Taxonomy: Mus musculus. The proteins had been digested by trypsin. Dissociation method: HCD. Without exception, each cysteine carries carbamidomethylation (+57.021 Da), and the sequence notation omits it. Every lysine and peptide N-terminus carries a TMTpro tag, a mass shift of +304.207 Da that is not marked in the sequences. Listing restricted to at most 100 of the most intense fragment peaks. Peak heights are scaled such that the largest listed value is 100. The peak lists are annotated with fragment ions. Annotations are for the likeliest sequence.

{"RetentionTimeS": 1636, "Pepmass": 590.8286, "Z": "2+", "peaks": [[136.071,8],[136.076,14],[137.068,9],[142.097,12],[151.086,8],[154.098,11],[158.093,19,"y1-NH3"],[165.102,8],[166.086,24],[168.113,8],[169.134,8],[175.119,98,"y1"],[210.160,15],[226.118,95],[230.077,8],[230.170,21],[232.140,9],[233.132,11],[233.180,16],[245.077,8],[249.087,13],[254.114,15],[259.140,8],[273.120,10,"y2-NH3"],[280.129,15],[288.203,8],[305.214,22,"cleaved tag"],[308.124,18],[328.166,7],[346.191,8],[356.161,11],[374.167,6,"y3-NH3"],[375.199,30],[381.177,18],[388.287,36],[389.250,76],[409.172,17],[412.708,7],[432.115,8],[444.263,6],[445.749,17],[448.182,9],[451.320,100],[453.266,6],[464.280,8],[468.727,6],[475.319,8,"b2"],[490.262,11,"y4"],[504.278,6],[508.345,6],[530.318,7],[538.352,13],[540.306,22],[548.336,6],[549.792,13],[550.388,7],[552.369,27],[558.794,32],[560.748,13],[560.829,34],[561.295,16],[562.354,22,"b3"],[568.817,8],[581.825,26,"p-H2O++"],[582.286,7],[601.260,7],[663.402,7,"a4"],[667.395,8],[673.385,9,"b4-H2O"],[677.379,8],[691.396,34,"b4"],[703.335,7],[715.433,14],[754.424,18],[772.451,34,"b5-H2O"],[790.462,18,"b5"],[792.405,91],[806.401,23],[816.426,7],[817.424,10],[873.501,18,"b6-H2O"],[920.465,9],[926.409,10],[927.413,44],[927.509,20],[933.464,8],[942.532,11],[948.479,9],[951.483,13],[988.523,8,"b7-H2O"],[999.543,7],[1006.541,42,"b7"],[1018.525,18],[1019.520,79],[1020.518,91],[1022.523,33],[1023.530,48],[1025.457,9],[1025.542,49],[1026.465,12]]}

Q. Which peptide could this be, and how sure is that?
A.
1. GISEVTDR, 95%